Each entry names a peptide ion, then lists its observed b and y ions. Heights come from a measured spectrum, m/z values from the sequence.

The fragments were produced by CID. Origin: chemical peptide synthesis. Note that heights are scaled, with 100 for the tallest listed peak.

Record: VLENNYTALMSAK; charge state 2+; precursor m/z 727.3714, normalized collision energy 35
213.160 7 b2
218.150 3 y2
305.182 49 y3
342.202 17 b3
361.199 2 y7++
436.222 70 y4
442.731 1 y8++
456.245 9 b4
549.307 49 y5
570.288 22 b5
620.344 50 y6
621.295 88 y11++
677.837 51 y12++
721.391 95 y7
733.352 1 b6
834.399 7 b7
884.455 86 y8
905.436 9 b8
998.498 44 y9
1018.520 21 b9
1112.541 100 y10
1149.561 27 b10
1236.593 7 b11
1241.583 100 y11
1307.630 12 b12
1354.667 2 y12

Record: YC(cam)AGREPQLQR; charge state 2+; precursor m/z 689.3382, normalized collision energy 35
303.178 3 y2
321.190 1 y5++
324.101 8 b2
369.155 1 b6++
385.711 1 y6++
395.138 3 b3
416.262 5 y3
452.160 1 b4
463.762 3 y7++
481.711 2 b8++
492.273 3 y8++
527.791 17 y9++
538.253 3 b9++
544.320 2 y4
602.282 3 b10++
607.807 6 y10++
608.261 19 b5
641.373 100 y5
737.304 52 b6
770.416 23 y6
834.356 3 b7
926.517 1 y7
962.415 14 b8
983.538 1 y8
1054.575 1 y9
1075.499 16 b9
1203.557 32 b10
1214.606 1 y10

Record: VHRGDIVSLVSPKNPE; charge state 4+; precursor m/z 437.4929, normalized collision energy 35
131.750 1 b3+++
148.060 2 y1
189.100 1 b5+++
197.121 1 b3++
237.135 1 b2
245.113 11 y2
259.817 1 b7+++
288.828 1 b8+++
292.656 36 y5++
336.172 39 y6++
339.688 1 b6++
359.156 1 y3
359.545 20 b10+++
385.706 3 y7++
388.556 100 b11+++
393.236 2 b3
463.605 10 b13+++
485.764 1 y9++
487.251 2 y4
489.280 58 b9++
501.619 18 b14+++
504.279 1 y14+++
535.298 1 y10++
538.814 72 b10++
565.284 1 b5
582.330 34 b11++
584.304 44 y5
630.857 1 b12++
649.354 1 y12++
671.336 23 y6
678.368 1 b6
694.904 6 b13++
751.926 2 b14++
770.404 1 y7
777.437 1 b7
800.452 1 b15++
864.469 1 b8
977.553 1 b9
1076.621 1 b10
1163.653 1 b11

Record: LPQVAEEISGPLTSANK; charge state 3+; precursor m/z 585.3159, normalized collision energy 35
211.144 5 b2
261.156 29 y2
317.182 3 y6++
332.193 5 y3
339.203 6 b3
365.708 40 y7++
394.219 16 y8++
419.225 12 y4
437.735 13 y9++
438.271 20 b4
494.277 5 y10++
509.308 22 b5
520.273 30 y5
558.798 12 y11++
623.320 3 y12++
633.357 13 y6
638.351 14 b6
658.838 7 y13++
708.372 6 y14++
730.409 61 y7
767.393 100 b7
772.402 8 y15++
787.431 30 y8
874.463 29 y9
880.477 63 b8
967.509 28 b9
987.547 1 y10
1024.531 37 b10
1316.669 1 y13

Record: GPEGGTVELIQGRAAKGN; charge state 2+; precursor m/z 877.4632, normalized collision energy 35
284.124 8 b3
318.177 10 y3
341.146 4 b4
389.214 4 y4
398.167 4 b5
460.251 8 y5
499.215 7 b6
514.304 4 y10++
578.825 6 y11++
598.283 9 b7
616.353 13 y6
628.359 4 y12++
673.374 64 y7
678.883 9 y13++
683.360 5 b14++
707.394 10 y14++
718.878 25 b15++
727.326 37 b8
735.905 69 y15++
782.926 86 b16++
800.426 17 y16++
801.433 73 y8
811.436 100 b17++
840.410 28 b9
848.952 11 y17++
914.517 45 y9
953.494 22 b10
1027.601 53 y10
1081.552 21 b11
1138.574 10 b12
1156.643 58 y11
1255.712 23 y12
1294.675 17 b13
1356.759 5 y13
1365.712 15 b14
1413.781 2 y14
1436.749 38 b15
1470.802 5 y15
1564.844 1 b16
1599.845 2 y16

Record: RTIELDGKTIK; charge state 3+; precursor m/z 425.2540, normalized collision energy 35
147.113 13 y1
181.126 1 y3++
186.124 5 b3++
245.173 1 y4++
250.645 3 b4++
258.156 3 b2
260.197 3 y2
273.684 100 y5++
307.187 1 b5++
331.198 16 y6++
361.245 18 y3
364.701 1 b6++
371.240 31 b3
387.740 57 y7++
393.211 1 b7++
452.261 2 y8++
457.259 2 b8++
489.340 6 y4
500.283 100 b4
507.783 12 b9++
546.361 32 y5
559.327 2 y10++
564.325 12 b10++
613.367 19 b5
661.388 35 y6
728.394 46 b6
774.472 7 y7
785.415 3 b7
903.515 1 y8
913.510 3 b8
1014.558 1 b9
1016.599 1 y9
1127.642 1 b10

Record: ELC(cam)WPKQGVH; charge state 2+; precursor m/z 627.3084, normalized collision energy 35
243.134 2 b2
255.145 2 y2
312.167 5 y3
333.190 1 y6++
403.165 20 b3
426.230 5 y7++
440.225 4 y4
500.239 3 b8++
506.245 43 y8++
562.787 12 y9++
568.320 13 y5
589.244 13 b4
665.373 100 y6
686.297 2 b5
814.392 1 b6
851.452 33 y7
942.450 3 b7
999.472 1 b8
1011.483 8 y8
1098.540 23 b9
1124.567 1 y9

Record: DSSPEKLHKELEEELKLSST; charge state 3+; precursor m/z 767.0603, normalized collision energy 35
268.158 2 y5++
290.098 1 b3
294.130 2 y3
379.190 3 b7++
387.151 2 b4
389.221 4 y7++
407.214 6 y4
447.719 2 b8++
511.767 35 b9++
516.194 5 b5
518.264 4 y9++
535.309 22 y5
576.288 39 b10++
632.830 61 b11++
639.327 9 y11++
644.289 16 b6
648.393 54 y6
697.352 72 b12++
703.375 34 y12++
771.904 4 y13++
777.435 13 y7
826.394 56 b14++
828.446 22 y14++
882.936 100 b15++
892.494 29 y15++
894.432 35 b8
906.478 39 y8
946.984 43 b16++
957.015 7 y16++
1003.526 54 b17++
1005.541 71 y17++
1022.527 8 b9
1035.520 32 y9
1047.042 57 b18++
1049.057 14 y18++
1090.558 25 b19++
1092.573 3 y19++
1148.604 19 y10
1151.569 4 b10
1264.653 3 b11
1277.647 15 y11
1393.696 1 b12
1405.742 2 y12
1522.738 1 b13
1542.801 1 y13
1655.885 1 y14
1764.865 1 b15

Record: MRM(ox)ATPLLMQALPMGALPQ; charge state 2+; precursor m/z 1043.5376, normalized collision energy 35
357.213 7 y3
428.250 1 y4
435.184 1 b3
485.272 1 y5
506.221 1 b4
531.269 1 b9++
595.298 1 b10++
607.269 11 b5
616.312 1 y6
630.817 2 b11++
687.359 1 b12++
704.322 1 b6
713.365 52 y7
735.885 1 b13++
801.405 2 b14++
817.406 8 b7
826.449 10 y8
829.916 5 b15++
865.435 25 b16++
897.486 5 y9
921.977 44 b17++
930.490 14 b8
970.503 9 b18++
1025.545 9 y10
1061.530 11 b9
1156.585 7 y11
1189.589 10 b10
1260.626 16 b11
1269.669 2 y12
1373.710 100 b12
1382.753 1 y13
1470.763 2 b13
1479.806 13 y14
1580.854 1 y15
1601.803 6 b14
1651.891 1 y16
1658.825 1 b15
1729.862 9 b16
1798.926 1 y17
1842.946 61 b17

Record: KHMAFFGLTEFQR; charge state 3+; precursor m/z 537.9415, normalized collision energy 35
152.092 1 y2++
175.119 8 y1
199.104 1 b3++
225.627 1 y3++
234.623 1 b4++
266.161 4 b2
290.148 1 y4++
303.178 9 y2
308.157 2 b5++
340.672 24 y5++
381.691 19 b6++
397.202 8 b3
397.214 8 y6++
410.202 9 b7++
450.246 64 y3
466.744 100 b8++
468.239 17 b4
499.259 16 y8++
517.268 76 b9++
572.793 16 y9++
579.289 53 y4
581.789 35 b10++
608.311 5 y10++
615.307 9 b5
655.324 22 b11++
673.832 8 y11++
680.336 86 y5
719.353 17 b12++
742.361 10 y12++
762.376 13 b6
793.420 5 y6
819.397 11 b7
850.442 16 y7
932.481 16 b8
997.510 2 y8
1033.529 3 b9
1144.579 1 y9
1162.571 1 b10
1215.616 1 y10
1309.640 1 b11